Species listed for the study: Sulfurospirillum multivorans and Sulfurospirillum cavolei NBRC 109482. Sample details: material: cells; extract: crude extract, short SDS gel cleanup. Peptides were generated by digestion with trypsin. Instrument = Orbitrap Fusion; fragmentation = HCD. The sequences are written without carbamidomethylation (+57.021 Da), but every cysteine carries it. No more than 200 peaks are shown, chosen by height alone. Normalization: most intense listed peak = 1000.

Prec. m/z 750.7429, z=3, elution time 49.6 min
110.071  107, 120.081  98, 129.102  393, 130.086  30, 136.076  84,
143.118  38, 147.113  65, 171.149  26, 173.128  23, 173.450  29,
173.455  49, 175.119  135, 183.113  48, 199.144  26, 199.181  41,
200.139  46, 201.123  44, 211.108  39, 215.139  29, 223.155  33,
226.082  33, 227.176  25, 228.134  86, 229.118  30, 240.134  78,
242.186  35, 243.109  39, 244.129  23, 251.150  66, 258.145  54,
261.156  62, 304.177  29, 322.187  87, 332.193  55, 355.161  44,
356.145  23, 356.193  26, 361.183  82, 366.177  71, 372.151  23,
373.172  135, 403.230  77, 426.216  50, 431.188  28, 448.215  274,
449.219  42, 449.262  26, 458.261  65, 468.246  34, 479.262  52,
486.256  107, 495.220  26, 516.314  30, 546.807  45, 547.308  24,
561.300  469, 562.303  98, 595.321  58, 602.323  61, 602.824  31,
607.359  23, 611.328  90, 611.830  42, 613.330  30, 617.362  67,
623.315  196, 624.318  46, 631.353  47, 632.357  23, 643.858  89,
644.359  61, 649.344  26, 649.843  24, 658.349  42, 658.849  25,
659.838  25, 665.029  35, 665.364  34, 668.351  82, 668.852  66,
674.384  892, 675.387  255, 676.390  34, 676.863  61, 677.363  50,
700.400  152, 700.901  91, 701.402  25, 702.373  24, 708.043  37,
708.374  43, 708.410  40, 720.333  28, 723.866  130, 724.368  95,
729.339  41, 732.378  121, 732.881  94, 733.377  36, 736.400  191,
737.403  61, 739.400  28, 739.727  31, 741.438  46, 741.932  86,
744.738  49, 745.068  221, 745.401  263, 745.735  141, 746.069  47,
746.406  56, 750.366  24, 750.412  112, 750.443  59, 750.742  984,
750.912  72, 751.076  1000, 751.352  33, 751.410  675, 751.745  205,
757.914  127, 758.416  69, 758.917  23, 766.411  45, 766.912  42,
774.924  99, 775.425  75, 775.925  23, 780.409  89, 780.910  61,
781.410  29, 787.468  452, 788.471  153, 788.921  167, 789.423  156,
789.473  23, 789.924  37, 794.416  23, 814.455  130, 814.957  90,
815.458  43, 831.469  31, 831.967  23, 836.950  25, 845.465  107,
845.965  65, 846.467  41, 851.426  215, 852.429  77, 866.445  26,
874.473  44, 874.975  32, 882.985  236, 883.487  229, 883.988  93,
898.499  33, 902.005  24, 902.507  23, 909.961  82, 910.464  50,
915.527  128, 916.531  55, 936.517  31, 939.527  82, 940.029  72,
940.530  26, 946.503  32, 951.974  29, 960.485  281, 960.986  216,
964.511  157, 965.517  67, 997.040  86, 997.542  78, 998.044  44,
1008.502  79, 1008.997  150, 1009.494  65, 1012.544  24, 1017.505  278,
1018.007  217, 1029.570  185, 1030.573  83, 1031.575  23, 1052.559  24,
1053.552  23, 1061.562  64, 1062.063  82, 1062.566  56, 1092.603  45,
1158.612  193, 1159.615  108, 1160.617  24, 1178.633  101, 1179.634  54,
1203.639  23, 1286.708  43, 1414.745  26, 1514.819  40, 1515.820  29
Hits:
  KEDIHIDLKENQIIISGER [moderate, 70%]
  KEDIHIDLKENQLIISGER [very weak, 30%]
These differ only by I and L, which have the same mass.
Observed mass: 2249.207 Da
Peak identities, assuming the first: 110.071 is imm H | 173.128 is internal IS-CO | 175.119 is y1 | 183.113 is internal IS-H2O | 199.181 is internal II-CO | 201.123 is internal IS | 223.155 is internal IH-CO | 227.176 is internal II | 229.118 is internal DI | 240.134 is b2-H2O | 242.186 is internal LK | 243.109 is internal NQ | 251.150 is internal IH | 258.145 is b2 | 355.161 is b3-H2O | 356.145 is b3-NH3 | 356.193 is internal NQI | 361.183 is y3 | 366.177 is internal DIH | 372.151 is internal ENQ | 373.172 is b3 | 426.216 is b7++ | 431.188 is y4-NH3 | 448.215 is y4 | 449.219 is y4 isotope | 449.262 is y8-H2O++ | 458.261 is a4 | 468.246 is b4-H2O | 479.262 is internal DIHI | 486.256 is b4 | 495.220 is internal EDIH | 546.807 is b9++ | 547.308 is b9++ isotope | 561.300 is y5 | 562.303 is y5 isotope | 595.321 is a5 | 602.323 is b10-H2O++ | 602.824 is b10-H2O++ isotope | 611.328 is b10++ | 611.830 is b10++ isotope | 623.315 is b5 | 624.318 is b5 isotope | 643.858 is y11++ | 644.359 is y11++ isotope | 659.838 is b11-NH3++ | 665.029 is y17+++ | 665.364 is y17+++ isotope | 668.351 is b11++ | 668.852 is b11++ isotope | 674.384 is y6 | 675.387 is y6 isotope | 676.390 is y6 2nd isotope | 700.400 is y12++ | 700.901 is y12++ isotope | 701.402 is y12++ 2nd isotope | 708.043 is y18+++ | 708.374 is y18+++ isotope | 708.410 is a6 | 723.866 is b12-NH3++ | 724.368 is b12-NH3++ isotope | 732.378 is b12++ | 732.881 is b12++ isotope | 733.377 is b12++ 2nd isotope | 736.400 is b6 | 737.403 is b6 isotope | 744.738 is precursor-H2O+++ | 745.068 is precursor-NH3+++ | 745.401 is precursor-NH3+++ isotope | 745.735 is precursor-NH3+++ 2nd isotope | 746.069 is precursor-NH3+++ 3rd isotope | 750.742 is precursor+++ | 751.076 is precursor+++ isotope | 751.410 is precursor+++ 2nd isotope | 751.745 is precursor+++ 3rd isotope | 757.914 is y13++ | 758.416 is y13++ isotope | 758.917 is y13++ 2nd isotope | 780.409 is b13-NH3++ | 780.910 is b13-NH3++ isotope | 781.410 is b13-NH3++ 2nd isotope | 787.468 is y7 | 788.471 is y7 isotope | 788.921 is b13++ | 789.423 is b13++ isotope | 789.473 is y7 2nd isotope | 789.924 is b13++ 2nd isotope | 814.455 is y14++ | 814.957 is y14++ isotope | 815.458 is y14++ 2nd isotope | 836.950 is b14-NH3++ | 845.465 is b14++ | 845.965 is b14++ isotope | 846.467 is b14++ 2nd isotope | 851.426 is b7 | 852.429 is b7 isotope | 874.473 is y15-NH3++ | 874.975 is y15-NH3++ isotope | 882.985 is y15++ | 883.487 is y15++ isotope | 883.988 is y15++ 2nd isotope | 898.499 is y8-NH3 | 902.005 is b15++ | 902.507 is b15++ isotope | 915.527 is y8 | 916.531 is y8 isotope | 936.517 is b16-H2O++ | 939.527 is y16++ | 940.029 is y16++ isotope | 940.530 is y16++ 2nd isotope | 946.503 is b8-H2O | 964.511 is b8 | 965.517 is b8 isotope | 997.040 is y17++ | 997.542 is y17++ isotope | 998.044 is y17++ 2nd isotope | 1012.544 is y9-NH3 | 1029.570 is y9 | 1030.573 is y9 isotope | 1031.575 is y9 2nd isotope | 1052.559 is y18-H2O++ | 1061.562 is y18++ | 1062.063 is y18++ isotope | 1062.566 is y18++ 2nd isotope | 1092.603 is b9 | 1158.612 is y10 | 1159.615 is y10 isotope | 1160.617 is y10 2nd isotope | 1203.639 is b10-H2O | 1286.708 is y11 | 1514.819 is y13 | 1515.820 is y13 isotope